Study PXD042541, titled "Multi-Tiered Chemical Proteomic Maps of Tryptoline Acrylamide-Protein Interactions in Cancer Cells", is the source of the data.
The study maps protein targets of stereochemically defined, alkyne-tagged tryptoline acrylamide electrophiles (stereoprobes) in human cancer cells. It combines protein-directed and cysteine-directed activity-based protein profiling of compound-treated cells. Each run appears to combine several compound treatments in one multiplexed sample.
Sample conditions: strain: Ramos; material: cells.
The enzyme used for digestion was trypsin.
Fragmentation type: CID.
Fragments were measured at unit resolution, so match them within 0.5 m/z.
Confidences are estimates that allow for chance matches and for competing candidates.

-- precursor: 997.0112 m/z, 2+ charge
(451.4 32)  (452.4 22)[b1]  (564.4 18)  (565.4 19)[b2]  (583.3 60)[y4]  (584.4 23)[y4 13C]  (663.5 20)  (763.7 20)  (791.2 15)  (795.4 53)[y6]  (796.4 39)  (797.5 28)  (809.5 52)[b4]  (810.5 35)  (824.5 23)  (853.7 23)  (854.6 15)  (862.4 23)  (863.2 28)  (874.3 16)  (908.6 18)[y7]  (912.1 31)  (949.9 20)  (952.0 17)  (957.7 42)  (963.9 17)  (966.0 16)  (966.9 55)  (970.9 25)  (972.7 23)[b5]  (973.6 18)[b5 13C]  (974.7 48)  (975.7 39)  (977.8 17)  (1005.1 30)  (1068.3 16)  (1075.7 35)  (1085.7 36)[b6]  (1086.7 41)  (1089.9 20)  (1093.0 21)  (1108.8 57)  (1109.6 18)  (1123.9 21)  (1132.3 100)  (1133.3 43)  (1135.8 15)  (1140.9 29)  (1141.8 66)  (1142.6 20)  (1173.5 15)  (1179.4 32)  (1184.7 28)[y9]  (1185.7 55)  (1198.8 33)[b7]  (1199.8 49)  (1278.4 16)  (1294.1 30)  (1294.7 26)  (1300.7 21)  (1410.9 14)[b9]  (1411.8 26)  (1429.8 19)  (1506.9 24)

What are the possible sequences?
(+304.21)-FIEDYLLPDTC(+57.02)FR (0.99)

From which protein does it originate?
2'-5'-oligoadenylate synthase 1 (OAS1, P00973), residues 15 to 27.

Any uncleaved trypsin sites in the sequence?
Zero missed sites.

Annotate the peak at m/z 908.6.
The peak at m/z 908.6 is assigned to y7, which represents the last 7 residues (LPDTCFR), charge 1+.